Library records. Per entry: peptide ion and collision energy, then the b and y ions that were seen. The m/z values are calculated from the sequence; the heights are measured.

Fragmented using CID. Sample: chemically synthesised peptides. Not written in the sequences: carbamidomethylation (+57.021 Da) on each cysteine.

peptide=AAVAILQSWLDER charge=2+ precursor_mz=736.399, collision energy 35
242.150 6 b3
304.162 22 y2
313.187 15 b4
419.188 37 y3
426.271 35 b5
523.767 2 y8++
532.273 32 y4
539.355 44 b6
580.309 2 y9++
615.828 9 y10++
665.362 7 y11++
667.414 39 b7
700.880 3 y12++
718.352 48 y5
754.446 18 b8
805.384 100 y6
933.442 72 y7
940.525 20 b9
1046.526 67 y8
1053.609 39 b10
1159.611 16 y9
1168.636 11 b11
1230.648 8 y10
1297.679 6 b12

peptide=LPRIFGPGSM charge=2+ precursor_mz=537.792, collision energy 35
237.090 15 y2
367.245 15 b3
391.165 52 y4
419.750 4 b8++
448.186 79 y5
463.266 85 b9++
480.329 46 b4
481.250 71 y9++
595.254 23 y6
627.398 100 b5
684.419 58 b6
708.339 12 y7
838.493 25 b8
864.440 13 y8
925.525 31 b9
961.492 8 y9

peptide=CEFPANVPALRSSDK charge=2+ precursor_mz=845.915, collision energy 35
262.140 2 y2
290.081 10 b2
349.172 2 y3
388.717 2 y7++
436.204 6 y4
437.149 29 b3
534.202 2 b4
543.799 10 y10++
579.317 4 y11++
592.305 10 y5
605.239 6 b5
627.844 27 y12++
628.316 35 b11++
671.832 11 b12++
701.378 63 y13++
705.389 14 y6
715.348 10 b13++
719.282 8 b6
765.899 13 y14++
772.862 18 b14++
776.426 11 y7
818.350 53 b7
873.479 100 y8
915.403 14 b8
972.547 13 y9
986.440 4 b9
1086.590 14 y10
1099.524 4 b10
1157.627 6 y11
1254.680 52 y12
1255.625 34 b11
1342.657 2 b12
1401.749 6 y13
1429.689 5 b13
1544.716 11 b14

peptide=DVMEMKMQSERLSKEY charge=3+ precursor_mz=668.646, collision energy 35
215.103 6 b2
311.124 2 y2
346.143 6 b3
398.222 3 y6++
439.219 2 y3
462.743 2 y7++
475.186 6 b4
497.214 1 b8++
506.259 5 y8++
526.251 3 y4
540.730 2 b9++
570.288 9 y9++
605.251 2 b10++
606.226 5 b5
635.808 18 y10++
639.335 8 y5
683.302 4 b11++
699.856 22 y11++
734.321 2 b6
739.844 7 b12++
765.376 43 y12++
783.360 4 b13++
829.897 49 y13++
847.407 36 b14++
865.362 2 b7
895.418 100 y14++
911.928 26 b15++
924.479 2 y7
944.952 2 y15++
993.420 2 b8
1011.511 4 y8
1270.610 1 y10

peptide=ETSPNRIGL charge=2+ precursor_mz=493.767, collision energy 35
189.123 57 y2
231.098 6 b2
302.207 30 y3
318.130 4 b3
335.206 87 y6++
378.722 38 y7++
399.709 6 b7++
415.182 4 b4
428.220 100 b8++
429.246 21 y8++
458.309 13 y4
572.352 6 y5
669.404 38 y6
685.326 6 b6
756.436 26 y7
798.410 9 b7
855.432 9 b8
857.484 4 y8

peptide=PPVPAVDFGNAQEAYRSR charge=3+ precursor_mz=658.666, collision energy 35
294.181 7 b3
326.680 2 y5++
561.340 22 b6
576.281 1 y10++
649.815 31 y11++
652.353 1 y5
676.366 7 b7
707.329 5 y12++
756.863 7 y13++
792.382 4 y14++
840.908 100 y15++
890.442 12 y16++
909.454 1 y7
938.969 26 y17++

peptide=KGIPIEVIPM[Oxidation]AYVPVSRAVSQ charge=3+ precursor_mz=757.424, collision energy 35
234.108 5 y2
422.238 9 y8++
471.772 3 y9++
560.315 2 y5
583.336 5 b11++
647.347 4 y6
664.868 12 b12++
710.866 10 y13++
714.402 68 b13++
737.456 3 b7
746.416 1 y7
812.463 2 b15++
843.468 54 y8
850.540 7 b8
855.979 2 b16++
934.029 2 b17++
942.537 4 y9
969.548 8 b18++
1019.082 100 b19++
1062.598 20 b20++
1427.797 4 b13